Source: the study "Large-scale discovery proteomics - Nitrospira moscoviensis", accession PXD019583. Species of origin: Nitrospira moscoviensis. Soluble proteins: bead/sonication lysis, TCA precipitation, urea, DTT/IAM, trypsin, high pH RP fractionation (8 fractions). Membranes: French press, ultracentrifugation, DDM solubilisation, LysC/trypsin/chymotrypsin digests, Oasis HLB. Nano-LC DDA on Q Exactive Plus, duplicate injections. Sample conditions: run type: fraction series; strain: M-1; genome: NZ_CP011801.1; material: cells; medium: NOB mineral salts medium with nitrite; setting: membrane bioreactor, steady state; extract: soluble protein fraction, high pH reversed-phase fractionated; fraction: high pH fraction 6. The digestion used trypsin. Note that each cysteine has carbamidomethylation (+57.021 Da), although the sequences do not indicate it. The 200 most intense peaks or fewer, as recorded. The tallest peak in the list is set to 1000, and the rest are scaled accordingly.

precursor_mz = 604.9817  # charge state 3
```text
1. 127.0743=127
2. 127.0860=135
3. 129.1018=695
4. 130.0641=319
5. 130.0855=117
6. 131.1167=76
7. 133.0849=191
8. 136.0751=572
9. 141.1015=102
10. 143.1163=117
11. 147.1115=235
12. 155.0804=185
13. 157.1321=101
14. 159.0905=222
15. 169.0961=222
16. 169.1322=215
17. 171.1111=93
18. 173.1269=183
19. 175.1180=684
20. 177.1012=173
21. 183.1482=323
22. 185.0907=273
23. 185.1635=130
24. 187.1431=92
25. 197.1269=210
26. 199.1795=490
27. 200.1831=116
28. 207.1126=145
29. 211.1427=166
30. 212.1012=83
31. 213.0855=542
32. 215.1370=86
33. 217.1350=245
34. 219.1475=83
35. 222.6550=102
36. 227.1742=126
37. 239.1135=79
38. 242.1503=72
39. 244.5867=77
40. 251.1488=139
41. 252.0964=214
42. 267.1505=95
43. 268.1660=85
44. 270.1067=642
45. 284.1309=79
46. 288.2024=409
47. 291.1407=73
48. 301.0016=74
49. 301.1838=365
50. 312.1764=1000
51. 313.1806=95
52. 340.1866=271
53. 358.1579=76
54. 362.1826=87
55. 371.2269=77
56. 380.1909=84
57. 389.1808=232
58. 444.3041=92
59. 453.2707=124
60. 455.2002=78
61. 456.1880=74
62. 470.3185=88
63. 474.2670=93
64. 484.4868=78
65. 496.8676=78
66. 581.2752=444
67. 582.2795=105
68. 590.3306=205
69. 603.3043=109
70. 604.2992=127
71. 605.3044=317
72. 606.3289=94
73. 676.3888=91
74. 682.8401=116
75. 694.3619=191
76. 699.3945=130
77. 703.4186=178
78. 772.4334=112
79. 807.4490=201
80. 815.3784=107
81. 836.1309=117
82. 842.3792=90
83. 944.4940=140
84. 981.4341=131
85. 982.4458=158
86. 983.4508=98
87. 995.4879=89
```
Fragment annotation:
175.1180,y1
185.0907,a2
213.0855,b2
252.0964,b3-H2O
268.1660,internal IPG
270.1067,b3
291.1407,y5++
312.1764,y2
313.1806,y2 iso1
340.1866,internal PIE
362.1826,internal ELH-H2O
380.1909,internal ELH
453.2707,internal PIEL
581.2752,y5
582.2795,y5 iso1
590.3306,internal PIELH
694.3619,y6
807.4490,y7
944.4940,y8
Sequences that fit:
1) DPGFPIELHLIPGDHR (99%)
Elemental formula: C83H125N23O23
Intensity explained: 33%
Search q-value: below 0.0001
From protein: Serine aminopeptidase S33 domain-containing protein (NITMOv2_4849, A0A0K2GKR5)
Position in protein: 218-233
Order not fixed by the main ion series: D1-P2, F4-L8, P12-D14